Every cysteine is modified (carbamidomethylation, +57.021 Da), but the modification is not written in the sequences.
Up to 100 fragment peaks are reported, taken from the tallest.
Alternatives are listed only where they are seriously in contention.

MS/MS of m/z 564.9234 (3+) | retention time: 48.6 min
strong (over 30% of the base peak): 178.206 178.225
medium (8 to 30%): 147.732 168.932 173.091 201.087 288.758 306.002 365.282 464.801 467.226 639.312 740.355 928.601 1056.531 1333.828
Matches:
1. AEDYMK[GG]TTSNFSGK - 60%
Ion assignments: y6 = 639.312 | y7 = 740.355 | b2 = 201.087 | a2 = 173.091

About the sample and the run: Organism(s): Homo sapiens. The proteins underwent trypsin digestion. The fragmentation method was HCD, and the measurements were made on Orbitrap Fusion Lumos.